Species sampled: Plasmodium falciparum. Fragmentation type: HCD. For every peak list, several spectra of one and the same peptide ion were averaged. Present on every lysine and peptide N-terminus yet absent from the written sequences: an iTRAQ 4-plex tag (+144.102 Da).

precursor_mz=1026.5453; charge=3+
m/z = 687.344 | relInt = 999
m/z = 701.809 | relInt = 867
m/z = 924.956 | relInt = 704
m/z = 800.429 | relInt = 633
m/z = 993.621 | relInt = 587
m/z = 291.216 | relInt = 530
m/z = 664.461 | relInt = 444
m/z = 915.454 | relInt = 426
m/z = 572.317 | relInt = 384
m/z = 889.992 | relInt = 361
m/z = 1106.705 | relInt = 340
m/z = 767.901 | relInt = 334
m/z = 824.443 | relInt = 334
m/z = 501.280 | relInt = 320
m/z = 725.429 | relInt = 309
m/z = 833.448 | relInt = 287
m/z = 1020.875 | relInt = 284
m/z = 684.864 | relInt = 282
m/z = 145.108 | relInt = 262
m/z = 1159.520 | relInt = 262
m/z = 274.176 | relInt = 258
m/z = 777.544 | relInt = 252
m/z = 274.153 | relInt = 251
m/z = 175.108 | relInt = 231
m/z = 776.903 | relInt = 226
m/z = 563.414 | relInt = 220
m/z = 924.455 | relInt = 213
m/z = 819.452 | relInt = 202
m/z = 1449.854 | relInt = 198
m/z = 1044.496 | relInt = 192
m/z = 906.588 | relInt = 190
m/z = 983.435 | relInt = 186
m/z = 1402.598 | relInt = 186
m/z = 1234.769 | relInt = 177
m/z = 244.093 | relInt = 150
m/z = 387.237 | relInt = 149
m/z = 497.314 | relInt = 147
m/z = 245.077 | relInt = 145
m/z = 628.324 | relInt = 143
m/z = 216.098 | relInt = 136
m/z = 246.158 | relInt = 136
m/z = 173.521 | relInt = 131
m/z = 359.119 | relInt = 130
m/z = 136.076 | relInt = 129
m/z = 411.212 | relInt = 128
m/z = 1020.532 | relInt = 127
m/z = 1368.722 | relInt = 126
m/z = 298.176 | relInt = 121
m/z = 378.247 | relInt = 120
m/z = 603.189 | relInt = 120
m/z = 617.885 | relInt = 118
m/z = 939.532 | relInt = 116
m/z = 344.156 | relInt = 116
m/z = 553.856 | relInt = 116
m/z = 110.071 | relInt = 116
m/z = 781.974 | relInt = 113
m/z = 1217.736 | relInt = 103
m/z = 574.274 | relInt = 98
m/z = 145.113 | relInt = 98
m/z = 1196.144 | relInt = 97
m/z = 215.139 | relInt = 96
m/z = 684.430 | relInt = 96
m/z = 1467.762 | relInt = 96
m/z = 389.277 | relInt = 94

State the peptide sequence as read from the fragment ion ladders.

Precursor: m/z 1026.5453; charge: 3+; neutral mass: 3076.614 Da.

For the y series, read from the C-terminus and start from water plus a proton (19.018):
y1 291.216: +272.198 = K(+144.10)
y2 563.414: +272.198 = K(+144.10)
y3 664.461: +101.047 = T
y4 777.544: +113.083 = L/I
y5 906.588: +129.044 = E
y6 993.621: +87.033 = S
y7 1106.705: +113.084 = L/I
y8 1234.769: +128.064 = Q
y10 1449.854: +215.085 = a gap that may be N + T, or Q + S (this step gives no order)
Delta mass, final y ion to intact peptide (MH+): 1627.77 = residues left unassigned

The b ions, taken from the N-terminus, build up from a proton (1.007):
b1 274.153: +273.146 = E with the terminal +144.10
b2 387.237: +113.084 = L/I
b3 501.280: +114.043 = N
b4 572.317: +71.037 = A
b5 687.344: +115.027 = D
b6 800.429: +113.085 = L/I
b7 915.454: +115.025 = D
b8 1044.496: +129.042 = E
b9 1159.520: +115.024 = D

From b 1159.520, y 1449.854 and the neutral mass: 469.25 = residues left unassigned

The steps fix ELNADLDED[gap 469.25][gap 215.085]QLSELTKK, where a mass stands for residues that they leave open. Mass does not tell L from I, so L stands for either.

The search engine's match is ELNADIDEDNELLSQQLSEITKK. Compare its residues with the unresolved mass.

NELL accounts for the 469.25 gap (calc. 469.254).
SQ accounts for the 215.085 gap (calc. 215.091).
Peptide mass: 3076.614 Da (calculated).

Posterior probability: 99%
Peak assignments: 145.108 whole tag, 215.139 IT internal, 216.098 SQ internal, 244.093 NE internal, 245.077 DE internal, 246.158 a1, 274.153 b1, 291.216 y1, 344.156 SQQ internal, 359.119 EDN internal, 387.237 b2, 389.277 y4++, 497.314 y6++, 501.280 b3, 553.856 y7++, 563.414 y2, 572.317 b4, 617.885 y8++, 664.461 y3, 687.344 b5, 725.429 y10++, 777.544 y4, 781.974 y11++, 800.429 b6, 906.588 y5, 915.454 b7, 993.621 y6, 1020.875 precursor-NH3+++, 1044.496 b8, 1106.705 y7, 1159.520 b9, 1196.144 y18++, 1217.736 y8-NH3, 1234.769 y8, 1449.854 y10